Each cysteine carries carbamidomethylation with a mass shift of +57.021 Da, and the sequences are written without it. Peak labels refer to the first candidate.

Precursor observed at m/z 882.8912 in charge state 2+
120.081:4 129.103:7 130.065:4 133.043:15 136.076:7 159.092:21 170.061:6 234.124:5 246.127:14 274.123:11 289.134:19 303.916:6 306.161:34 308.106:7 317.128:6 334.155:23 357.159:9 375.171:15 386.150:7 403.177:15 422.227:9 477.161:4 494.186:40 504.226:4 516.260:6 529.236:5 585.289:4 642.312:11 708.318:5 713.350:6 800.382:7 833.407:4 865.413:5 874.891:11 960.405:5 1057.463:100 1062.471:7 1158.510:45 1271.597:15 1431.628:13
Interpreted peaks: {"120.081": "imm(F)", "129.103": "y_1-H2O", "133.043": "imm(C(cam))", "136.076": "imm(Y)", "159.092": "imm(W)", "246.127": "int. CI-CO", "274.123": "int. CI", "306.161": "a_2", "308.106": "int. FC", "334.155": "b_2", "357.159": "int. CIT-H2O", "375.171": "int. CIT", "422.227": "y_4", "494.186": "b_3", "529.236": "y_10++", "585.289": "y_5", "642.312": "y_6", "708.318": "b_5", "713.350": "y_7", "800.382": "y_8", "960.405": "y_9", "1057.463": "y_10", "1158.510": "y_11", "1271.597": "y_12", "1431.628": "y_13"}
Hits:
1. WFCITPCSAGYSTSK (0.99)
Modified residues: only the fixed ones | Chemical formula: C78H113N19O24S2 | Explained intensity: 79% | Bond coverage: 10 of 14 | Order taken from the database: W1-F2, S12-K15

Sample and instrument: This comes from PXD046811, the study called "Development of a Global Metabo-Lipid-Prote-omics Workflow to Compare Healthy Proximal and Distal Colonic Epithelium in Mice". The sample is from Mus musculus. Recorded for this sample: genotype: wild type; health: healthy. The enzyme used for digestion was trypsin. Setup: Q Exactive HF-X, HCD.